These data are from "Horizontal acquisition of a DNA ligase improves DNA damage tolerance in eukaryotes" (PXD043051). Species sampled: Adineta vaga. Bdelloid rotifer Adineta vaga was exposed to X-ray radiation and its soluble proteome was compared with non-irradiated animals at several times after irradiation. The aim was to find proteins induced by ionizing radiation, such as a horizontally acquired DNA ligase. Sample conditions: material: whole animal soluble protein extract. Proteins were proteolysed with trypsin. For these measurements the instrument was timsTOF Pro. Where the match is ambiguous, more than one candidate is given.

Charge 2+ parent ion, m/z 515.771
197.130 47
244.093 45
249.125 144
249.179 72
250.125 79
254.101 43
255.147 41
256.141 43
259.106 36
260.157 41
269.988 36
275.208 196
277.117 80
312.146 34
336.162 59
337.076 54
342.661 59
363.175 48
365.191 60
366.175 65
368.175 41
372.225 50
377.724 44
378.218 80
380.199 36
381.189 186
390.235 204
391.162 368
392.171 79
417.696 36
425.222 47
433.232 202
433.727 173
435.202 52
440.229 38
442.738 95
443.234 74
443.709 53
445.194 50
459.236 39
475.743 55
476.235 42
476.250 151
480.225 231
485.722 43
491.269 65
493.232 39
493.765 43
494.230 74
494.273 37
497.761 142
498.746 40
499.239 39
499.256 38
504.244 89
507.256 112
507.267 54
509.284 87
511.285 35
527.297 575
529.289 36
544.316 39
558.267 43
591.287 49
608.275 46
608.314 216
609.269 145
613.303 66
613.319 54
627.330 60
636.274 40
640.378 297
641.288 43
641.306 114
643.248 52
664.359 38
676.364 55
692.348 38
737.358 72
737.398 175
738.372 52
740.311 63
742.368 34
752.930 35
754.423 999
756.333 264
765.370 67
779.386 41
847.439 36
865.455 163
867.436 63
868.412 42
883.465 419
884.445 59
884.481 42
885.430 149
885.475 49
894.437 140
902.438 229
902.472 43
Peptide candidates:
- FENIHDKK	0.99
Bond coverage: 6 of 7
Precursor neutral mass: 1029.527 Da
Residues the ladder does not order: none
Labelled peaks:
| m/z | ion |
|---|---|
| 754.423 | y6 |
| 527.297 | y4 |
| 883.465 | y7 |
| 391.162 | b3 |
| 640.378 | y5 |
| 756.333 | b6 |
| 390.235 | y3 |
| 433.232 | y7-H2O++ |
| 275.208 | y2 |
| 381.189 | internal HDK |
| 737.398 | y6-NH3 |
| 433.727 | y7-NH3++ |
| 865.455 | y7-H2O |
| 476.250 | a4 |
| 249.125 | a2 |
| 641.306 | b5 |
| 507.256 | p-NH3++ |
| 504.244 | b4 |
| 509.284 | y4-H2O |
| 277.117 | b2 |
| 366.175 | internal IHD |
| 372.225 | y3-H2O |
| 244.093 | internal EN |
| 255.147 | y4-H2O++ |
| 494.273 | internal IHDK |
| 259.106 | b2-H2O |